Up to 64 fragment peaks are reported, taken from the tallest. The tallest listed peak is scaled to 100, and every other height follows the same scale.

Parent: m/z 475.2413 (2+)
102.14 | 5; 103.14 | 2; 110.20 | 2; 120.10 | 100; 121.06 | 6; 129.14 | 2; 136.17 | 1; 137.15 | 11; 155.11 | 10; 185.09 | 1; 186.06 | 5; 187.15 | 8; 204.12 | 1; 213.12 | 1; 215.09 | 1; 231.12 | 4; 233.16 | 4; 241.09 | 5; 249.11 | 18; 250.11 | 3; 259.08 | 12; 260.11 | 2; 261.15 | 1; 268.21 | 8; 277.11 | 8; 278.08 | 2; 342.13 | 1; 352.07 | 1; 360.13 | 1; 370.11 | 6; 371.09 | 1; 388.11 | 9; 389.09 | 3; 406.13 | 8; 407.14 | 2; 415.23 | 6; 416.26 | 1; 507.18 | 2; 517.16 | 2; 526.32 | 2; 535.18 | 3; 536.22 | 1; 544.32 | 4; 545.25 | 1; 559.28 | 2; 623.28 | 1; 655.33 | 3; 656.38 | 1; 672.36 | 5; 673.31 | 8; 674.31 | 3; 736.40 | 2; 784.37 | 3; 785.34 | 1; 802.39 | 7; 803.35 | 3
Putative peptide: FEEEFIK[Label:13C(6)15N(2)]
Confidence: 0.99
Modified residues: a heavy SILAC label on K7; Chemical formula: C39[13C]6H64N6[15N]2O14; Precursor mass error: -0.4 ppm; Matched intensity: 40%; Precursor neutral mass: 948.468 Da; Residues whose order the peaks leave open: none
Marked peaks: 137.15 y1-H2O, 155.11 y1, 249.11 a2, 259.08 b2-H2O, 268.21 y2, 277.11 b2, 388.11 b3-H2O, 406.13 b3, 407.14 b3 13C, 415.23 y3, 416.26 y3 13C, 535.18 b4, 544.32 y4, 545.25 y4 13C, 655.33 y5-H2O, 673.31 y5, 674.31 y5 13C, 784.37 y6-H2O, 802.39 y6, 803.35 y6 13C

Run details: Source organism: Homo sapiens. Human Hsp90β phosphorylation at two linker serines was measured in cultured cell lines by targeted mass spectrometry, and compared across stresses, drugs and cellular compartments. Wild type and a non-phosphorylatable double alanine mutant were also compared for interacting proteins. The experiment used Orbitrap Fusion as its mass spectrometer. MS2 resolution: low (0.5 m/z tolerance).